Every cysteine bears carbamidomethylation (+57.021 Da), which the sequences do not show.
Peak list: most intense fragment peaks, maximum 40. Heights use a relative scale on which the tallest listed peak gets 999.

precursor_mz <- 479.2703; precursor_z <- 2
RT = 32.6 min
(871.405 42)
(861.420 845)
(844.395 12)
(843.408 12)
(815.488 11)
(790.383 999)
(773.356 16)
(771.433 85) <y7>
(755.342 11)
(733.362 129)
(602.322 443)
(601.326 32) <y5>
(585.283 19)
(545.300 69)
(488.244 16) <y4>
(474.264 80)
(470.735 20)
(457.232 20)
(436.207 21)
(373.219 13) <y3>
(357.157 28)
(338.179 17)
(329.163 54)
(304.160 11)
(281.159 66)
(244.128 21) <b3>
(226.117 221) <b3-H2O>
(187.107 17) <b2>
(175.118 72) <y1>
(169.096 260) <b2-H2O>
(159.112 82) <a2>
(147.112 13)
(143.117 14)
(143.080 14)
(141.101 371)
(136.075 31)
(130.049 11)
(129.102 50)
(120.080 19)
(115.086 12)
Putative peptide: SVGLLDTPR
Confidence: near certain
Molecular formula: C41H72N12O14; Calculated monoisotopic mass: 956.5291 Da; Precursor mass error: -3.2 ppm; Neutral mass: 956.526 Da; Cleavage: one end was not made by the enzyme; Order not fixed by the main ion series: S1-V2, T7-P8

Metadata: Sample organism: Homo sapiens. Sample details: material: colon biopsy tissue; clinical group: severe ulcerative colitis; treatment: none (no infliximab history). Proteins were subjected to digestion with trypsin. Fragmentation: HCD; instrument: Orbitrap Exploris 480.